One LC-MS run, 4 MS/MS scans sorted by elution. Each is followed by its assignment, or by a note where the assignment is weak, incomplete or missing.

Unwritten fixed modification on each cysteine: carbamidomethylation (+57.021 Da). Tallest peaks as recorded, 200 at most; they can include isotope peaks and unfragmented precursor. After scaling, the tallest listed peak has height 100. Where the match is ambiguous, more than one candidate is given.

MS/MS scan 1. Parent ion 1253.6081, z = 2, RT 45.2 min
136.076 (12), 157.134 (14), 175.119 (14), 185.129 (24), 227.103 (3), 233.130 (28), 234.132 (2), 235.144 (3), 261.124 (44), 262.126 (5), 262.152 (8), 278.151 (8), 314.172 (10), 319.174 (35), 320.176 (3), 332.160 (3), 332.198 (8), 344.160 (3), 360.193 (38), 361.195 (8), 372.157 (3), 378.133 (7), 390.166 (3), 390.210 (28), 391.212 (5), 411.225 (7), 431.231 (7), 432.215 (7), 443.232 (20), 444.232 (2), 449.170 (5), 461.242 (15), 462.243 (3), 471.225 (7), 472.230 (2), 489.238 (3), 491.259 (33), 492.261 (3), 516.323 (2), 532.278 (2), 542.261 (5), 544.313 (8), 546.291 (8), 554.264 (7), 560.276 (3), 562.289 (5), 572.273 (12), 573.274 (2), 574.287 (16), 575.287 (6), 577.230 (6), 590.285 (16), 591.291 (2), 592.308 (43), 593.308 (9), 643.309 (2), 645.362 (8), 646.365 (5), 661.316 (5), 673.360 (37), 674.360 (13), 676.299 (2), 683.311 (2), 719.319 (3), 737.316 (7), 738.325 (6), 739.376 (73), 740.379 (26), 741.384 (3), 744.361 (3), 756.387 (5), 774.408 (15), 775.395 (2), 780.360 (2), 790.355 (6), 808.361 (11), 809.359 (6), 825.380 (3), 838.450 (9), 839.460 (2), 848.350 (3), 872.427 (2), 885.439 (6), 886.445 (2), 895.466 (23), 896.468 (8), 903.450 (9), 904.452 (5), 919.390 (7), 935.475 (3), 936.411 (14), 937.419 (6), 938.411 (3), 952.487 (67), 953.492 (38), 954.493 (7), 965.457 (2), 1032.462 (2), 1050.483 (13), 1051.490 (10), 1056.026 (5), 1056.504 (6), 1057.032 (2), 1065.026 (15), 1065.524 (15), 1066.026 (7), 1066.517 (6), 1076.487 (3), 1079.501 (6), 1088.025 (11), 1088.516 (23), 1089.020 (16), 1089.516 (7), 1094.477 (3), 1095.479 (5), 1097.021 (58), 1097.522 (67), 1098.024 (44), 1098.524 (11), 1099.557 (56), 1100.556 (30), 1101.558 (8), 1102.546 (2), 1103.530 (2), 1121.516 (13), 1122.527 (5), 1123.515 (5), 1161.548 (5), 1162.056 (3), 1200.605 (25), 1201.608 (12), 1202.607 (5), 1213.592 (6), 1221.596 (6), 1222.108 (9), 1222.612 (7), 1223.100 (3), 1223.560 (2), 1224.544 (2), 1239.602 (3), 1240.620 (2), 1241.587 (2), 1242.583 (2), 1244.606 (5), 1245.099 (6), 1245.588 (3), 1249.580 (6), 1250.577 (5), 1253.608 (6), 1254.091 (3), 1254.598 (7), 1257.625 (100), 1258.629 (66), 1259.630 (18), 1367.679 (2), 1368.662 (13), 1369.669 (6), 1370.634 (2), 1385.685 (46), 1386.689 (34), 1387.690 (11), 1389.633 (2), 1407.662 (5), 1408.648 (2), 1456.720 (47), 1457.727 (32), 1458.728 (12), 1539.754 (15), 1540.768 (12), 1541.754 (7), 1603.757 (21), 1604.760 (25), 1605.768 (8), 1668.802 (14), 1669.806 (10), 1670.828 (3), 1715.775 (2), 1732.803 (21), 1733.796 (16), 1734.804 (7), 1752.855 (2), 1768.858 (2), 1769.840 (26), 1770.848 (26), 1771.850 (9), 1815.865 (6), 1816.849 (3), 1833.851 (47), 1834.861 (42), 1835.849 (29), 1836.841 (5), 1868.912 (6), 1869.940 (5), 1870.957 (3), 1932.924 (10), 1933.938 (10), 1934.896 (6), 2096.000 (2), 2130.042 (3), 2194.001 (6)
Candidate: ALEPYVTEM(ox)AQGTFGGVFTTAGSR
Estimated confidence: very high
PTMs: oxidation on M9
Chemical formula: C110H168N28O37S
Explained intensity: 86%
Observed mass: 2505.202 Da
Peak identities: 175.119: y1 | 262.152: y2 | 319.174: y3 | 390.210: y4 | 491.259: y5 | 592.308: y6 | 739.376: y7 | 838.450: y8 | 895.466: y9 | 952.487: y10 | 1099.557: y11 | 1200.605: y12 | 1257.625: y13 | 1385.685: y14 | 1456.720: y15 | 1603.757: y16 | 1732.803: y17 | 1833.851: y18 | 1932.924: y19 | 2096.000: y20 | 1097.021: y21 2+ | 1161.548: y22 2+ | 185.129: b2 | 314.172: b3 | 411.225: b4 | 574.287: b5 | 673.360: b6 | 774.408: b7 | 903.450: b8 | 1050.483: b9 | 1121.516: b10 | 1249.580: b11 | 1407.662: b13 | 1367.679: y14-H2O | 1368.662: y14-NH3 | 1539.754: y16-CH4SO | 1668.802: y17-CH4SO | 1715.775: y17-NH3 | 1769.840: y18-CH4SO | 1868.912: y19-CH4SO | 1065.026: y21-CH4SO 2+ | 1088.025: y21-H2O 2+ | 1088.516: y21-NH3 2+ | 885.439: b8-H2O | 1389.633: b13-H2O | 1604.760: b16-CH4SO | 157.134: a2 | 546.291: a5 | 645.362: a6 | 1221.596: p-CH4SO 2+ | 1244.606: p-H2O 2+ | 1253.608: p 2+ | 227.103: internal EP | 233.130: internal PY-CO | 261.124: internal PY | 360.193: internal PYV | 372.157: internal EPY-H2O | 378.133: internal TEM(ox) | 390.166: internal EPY | 449.170: internal TEM(ox)A | 461.242: internal PYVT | 489.238: internal EPYV | 590.285: internal PYVTE | 737.316: internal PYVTEM(ox) | 136.076: Imm-Y | 234.132: internal PY-CO iso1 | 262.126: internal PY iso1 | 320.176: y3 iso1 | 361.195: internal PYV iso1 | 391.212: y4 iso1 | 462.243: internal PYVT iso1 | 492.261: y5 iso1 | 575.287: b5 iso1 | 591.291: internal PYVTE iso1 | 593.308: y6 iso1 | 646.365: a6 iso1 | 674.360: b6 iso1 | 738.325: internal PYVTEM(ox) iso1 | 740.379: y7 iso1 | 741.384: y7 iso2 | 839.460: y8 iso1 | 886.445: b8-H2O iso1 | 896.468: y9 iso1 | 904.452: b8 iso1 | 953.492: y10 iso1 | 954.493: y10 iso2 | 1051.490: b9 iso1 | 1065.524: y21-CH4SO 2+ iso1 | 1066.026: y21-CH4SO 2+ iso2 | 1089.020: y21-NH3 2+ iso1 | 1089.516: y21-NH3 2+ iso2 | 1097.522: y21 2+ iso1 | 1098.024: y21 2+ iso2 | 1098.524: y21 2+ iso3 | 1100.556: y11 iso1 | 1101.558: y11 iso2 | 1122.527: b10 iso1 | 1162.056: y22 2+ iso1 | 1201.608: y12 iso1 | 1202.607: y12 iso2 | 1222.108: p-CH4SO 2+ iso1 | 1222.612: p-CH4SO 2+ iso2 | 1245.099: p-H2O 2+ iso1 | 1250.577: b11 iso1 | 1258.629: y13 iso1 | 1259.630: y13 iso2 | 1369.669: y14-NH3 iso1 | 1386.689: y14 iso1 | 1387.690: y14 iso2 | 1457.727: y15 iso1 | 1458.728: y15 iso2 | 1540.768: y16-CH4SO iso1 | 1605.768: b16-CH4SO iso1 | 1669.806: y17-CH4SO iso1 | 1733.796: y17 iso1 | 1734.804: y17 iso2 | 1770.848: y18-CH4SO iso1 | 1771.850: y18-CH4SO iso2 | 1834.861: y18 iso1 | 1835.849: y18 iso2 | 1836.841: y18 iso3 | 1933.938: y19 iso1

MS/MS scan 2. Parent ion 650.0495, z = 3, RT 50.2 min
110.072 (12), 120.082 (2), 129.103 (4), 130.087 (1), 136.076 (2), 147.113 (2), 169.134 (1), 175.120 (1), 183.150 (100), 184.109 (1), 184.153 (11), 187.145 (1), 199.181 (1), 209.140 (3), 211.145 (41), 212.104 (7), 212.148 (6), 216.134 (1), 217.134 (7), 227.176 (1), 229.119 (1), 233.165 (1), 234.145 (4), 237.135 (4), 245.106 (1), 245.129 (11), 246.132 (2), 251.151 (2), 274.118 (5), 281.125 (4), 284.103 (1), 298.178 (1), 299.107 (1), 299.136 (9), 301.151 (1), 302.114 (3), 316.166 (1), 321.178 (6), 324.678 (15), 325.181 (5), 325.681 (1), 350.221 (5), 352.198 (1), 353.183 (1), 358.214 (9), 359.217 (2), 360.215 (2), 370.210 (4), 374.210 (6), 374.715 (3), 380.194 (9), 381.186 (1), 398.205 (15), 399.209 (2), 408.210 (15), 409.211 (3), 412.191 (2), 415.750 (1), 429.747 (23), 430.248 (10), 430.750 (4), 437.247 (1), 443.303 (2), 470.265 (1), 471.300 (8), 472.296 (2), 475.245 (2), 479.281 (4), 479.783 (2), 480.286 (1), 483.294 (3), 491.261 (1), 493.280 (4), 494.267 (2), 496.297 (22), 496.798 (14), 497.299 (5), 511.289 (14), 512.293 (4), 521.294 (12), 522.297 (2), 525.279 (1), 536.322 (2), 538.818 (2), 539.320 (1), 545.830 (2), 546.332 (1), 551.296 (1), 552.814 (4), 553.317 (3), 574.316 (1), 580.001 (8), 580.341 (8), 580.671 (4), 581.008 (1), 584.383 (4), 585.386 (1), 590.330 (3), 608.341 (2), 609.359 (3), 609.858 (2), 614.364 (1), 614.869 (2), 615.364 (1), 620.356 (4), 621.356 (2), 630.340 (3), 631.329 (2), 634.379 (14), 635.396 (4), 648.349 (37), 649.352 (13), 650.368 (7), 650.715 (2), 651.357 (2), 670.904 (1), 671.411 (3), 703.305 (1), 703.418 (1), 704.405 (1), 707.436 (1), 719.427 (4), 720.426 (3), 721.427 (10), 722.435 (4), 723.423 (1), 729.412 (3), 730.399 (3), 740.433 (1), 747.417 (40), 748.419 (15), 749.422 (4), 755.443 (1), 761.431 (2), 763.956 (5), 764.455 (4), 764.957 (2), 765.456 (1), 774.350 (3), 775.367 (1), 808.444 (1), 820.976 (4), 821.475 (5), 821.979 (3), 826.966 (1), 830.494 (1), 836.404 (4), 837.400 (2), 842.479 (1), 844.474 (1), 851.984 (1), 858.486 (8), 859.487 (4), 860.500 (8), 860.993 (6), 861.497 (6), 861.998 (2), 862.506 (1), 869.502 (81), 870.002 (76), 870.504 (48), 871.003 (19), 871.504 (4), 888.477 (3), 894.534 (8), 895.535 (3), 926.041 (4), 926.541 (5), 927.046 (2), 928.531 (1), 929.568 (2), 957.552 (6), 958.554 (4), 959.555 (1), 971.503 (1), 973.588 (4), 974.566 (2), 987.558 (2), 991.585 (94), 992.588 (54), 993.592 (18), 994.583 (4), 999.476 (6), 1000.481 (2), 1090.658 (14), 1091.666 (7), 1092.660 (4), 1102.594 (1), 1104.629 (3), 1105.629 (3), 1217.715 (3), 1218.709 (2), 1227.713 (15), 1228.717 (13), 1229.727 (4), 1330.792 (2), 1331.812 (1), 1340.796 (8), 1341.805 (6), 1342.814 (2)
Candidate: PLPNSVIHVPFIIISSSK
Estimated confidence: very high
PTMs: none
Chemical formula: C92H150N22O24
Explained intensity: 79%
Observed mass: 1947.127 Da
Peak identities: 147.113: y1 | 234.145: y2 | 321.178: y3 | 408.210: y4 | 521.294: y5 | 634.379: y6 | 894.534: y8 | 991.585: y9 | 496.297: y9 2+ | 1090.658: y10 | 545.830: y10 2+ | 1227.713: y11 | 614.364: y11 2+ | 1340.796: y12 | 670.904: y12 2+ | 763.956: y14 2+ | 820.976: y15 2+ | 869.502: y16 2+ | 580.001: y16 3+ | 926.041: y17 2+ | 211.145: b2 | 608.341: b6 | 721.427: b7 | 858.486: b8 | 429.747: b8 2+ | 957.552: b9 | 479.281: b9 2+ | 129.103: y1-H2O | 130.087: y1-NH3 | 216.134: y2-H2O | 974.566: y9-NH3 | 755.443: y14-NH3 2+ | 860.500: y16-H2O 2+ | 491.261: b5-H2O | 590.330: b6-H2O | 703.418: b7-H2O | 704.405: b7-NH3 | 183.150: a2 | 830.494: a8 | 184.109: internal PN-CO | 199.181: internal II-CO | 209.140: internal HV-CO | 212.104: internal PN | 217.134: internal PF-CO | 227.176: internal II | 237.135: internal HV | 245.129: internal PF | 251.151: internal IH | 281.125: internal PNS-H2O | 299.136: internal PNS | 301.151: internal NSV | 350.221: internal VIH | 358.214: internal PFI | 398.205: internal PNSV | 471.300: internal PFII | 511.289: internal PNSVI | 584.383: internal PFIII | 648.349: internal PNSVIH | 671.411: internal PFIIIS | 110.072: Imm-H | 120.082: Imm-F | 184.153: a2 iso1 | 212.148: b2 iso1 | 246.132: internal PF iso1 | 359.217: internal PFI iso1 | 399.209: internal PNSV iso1 | 409.211: y4 iso1 | 430.248: b8 2+ iso1 | 430.750: b8 2+ iso2 | 479.783: b9 2+ iso1 | 480.286: b9 2+ iso2 | 496.798: y9 2+ iso1 | 497.299: y9 2+ iso2 | 512.293: internal PNSVI iso1 | 522.297: y5 iso1 | 546.332: y10 2+ iso1 | 580.341: y16 3+ iso1 | 580.671: y16 3+ iso2 | 581.008: y16 3+ iso3 | 585.386: internal PFIII iso1 | 649.352: internal PNSVIH iso1 | 722.435: b7 iso1 | 764.455: y14 2+ iso1 | 764.957: y14 2+ iso2 | 765.456: y14 2+ iso3 | 821.475: y15 2+ iso1 | 821.979: y15 2+ iso2 | 859.487: b8 iso1 | 870.002: y16 2+ iso1 | 870.504: y16 2+ iso2 | 871.003: y16 2+ iso3 | 895.535: y8 iso1 | 926.541: y17 2+ iso1 | 927.046: y17 2+ iso2 | 958.554: b9 iso1 | 959.555: b9 iso2 | 992.588: y9 iso1 | 993.592: y9 iso2 | 1091.666: y10 iso1 | 1092.660: y10 iso2 | 1228.717: y11 iso1 | 1229.727: y11 iso2 | 1341.805: y12 iso1 | 1342.814: y12 iso2

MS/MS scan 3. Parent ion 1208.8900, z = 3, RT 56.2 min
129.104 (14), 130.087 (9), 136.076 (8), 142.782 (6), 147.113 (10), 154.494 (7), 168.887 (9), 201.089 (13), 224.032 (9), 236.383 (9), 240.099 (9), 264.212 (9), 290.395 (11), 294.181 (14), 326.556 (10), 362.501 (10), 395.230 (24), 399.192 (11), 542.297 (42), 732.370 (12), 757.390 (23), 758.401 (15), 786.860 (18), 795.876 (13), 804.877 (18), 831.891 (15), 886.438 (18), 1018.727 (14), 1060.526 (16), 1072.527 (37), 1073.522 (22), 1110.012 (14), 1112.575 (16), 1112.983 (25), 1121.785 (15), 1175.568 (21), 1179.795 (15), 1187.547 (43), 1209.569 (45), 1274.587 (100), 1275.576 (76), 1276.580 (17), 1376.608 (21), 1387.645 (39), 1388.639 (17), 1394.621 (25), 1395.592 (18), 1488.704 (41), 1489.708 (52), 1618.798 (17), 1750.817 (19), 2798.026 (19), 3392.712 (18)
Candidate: EALKDEYDDLSDLTAAQQETLSDWESQFTFK at M+1
Estimated confidence: moderate
Alternative assignments: EALKDEYDDLSDLTAAQ(deam)QETLSDWESQFTFK, very low; EALKDEYDDLSDLTAAQQ(deam)ETLSDWESQFTFK, very low
Observed mass: 3623.648 Da (M+1 peak)
Peak identities under the best match: 147.113: y1 | 294.181: y2 | 395.230: y3 | 542.297: y4 | 757.390: y6 | 886.438: y7 | 1072.527: y8 | 1187.547: y9 | 1274.587: y10 | 1387.645: y11 | 1488.704: y12 | 201.089: b2 | 1394.621: b12 | 804.877: b14 2+ | 1750.817: b16 | 1175.568: b21 2+ | 129.104: y1-H2O | 130.087: y1-NH3 | 1376.608: b12-H2O | 1489.708: b13-H2O | 795.876: b14-H2O 2+ | 831.891: b15-NH3 2+ | 1110.012: b20-H2O 2+ | 136.076: Imm-Y | 1073.522: y8 iso1 | 1388.639: y11 iso1

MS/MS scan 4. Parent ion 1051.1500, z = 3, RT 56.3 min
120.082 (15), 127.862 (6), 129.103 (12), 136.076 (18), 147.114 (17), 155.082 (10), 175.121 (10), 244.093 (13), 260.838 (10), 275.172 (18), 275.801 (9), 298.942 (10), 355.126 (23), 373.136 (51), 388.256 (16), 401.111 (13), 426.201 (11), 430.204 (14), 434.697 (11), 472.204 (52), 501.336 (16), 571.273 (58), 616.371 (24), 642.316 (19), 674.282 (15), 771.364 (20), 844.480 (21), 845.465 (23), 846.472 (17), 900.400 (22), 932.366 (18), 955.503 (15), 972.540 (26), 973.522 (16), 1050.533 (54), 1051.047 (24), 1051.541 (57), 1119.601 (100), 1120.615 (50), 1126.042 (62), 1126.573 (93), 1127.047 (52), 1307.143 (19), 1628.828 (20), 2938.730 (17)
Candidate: EDQVVAEEPGFQDEEESLFQDIDLLQK at M+1
Estimated confidence: high
PTMs: none
Chemical formula: C137H208N32O53
Explained intensity: 52%
Observed mass: 3150.428 Da (M+1 peak)
Peak identities: 147.114: y1 | 275.172: y2 | 388.256: y3 | 501.336: y4 | 616.371: y5 | 844.480: y7 | 972.540: y8 | 1119.601: y9 | 1126.042: y19 2+ | 373.136: b3 | 472.204: b4 | 571.273: b5 | 642.316: b6 | 771.364: b7 | 900.400: b8 | 129.103: y1-H2O | 955.503: y8-NH3 | 355.126: b3-H2O | 155.082: internal PG | 244.093: internal DQ | 674.282: internal PGFQDE | 120.082: Imm-F

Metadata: The sample material stems from Homo sapiens. The protease here was trypsin. Fragmentation by HCD.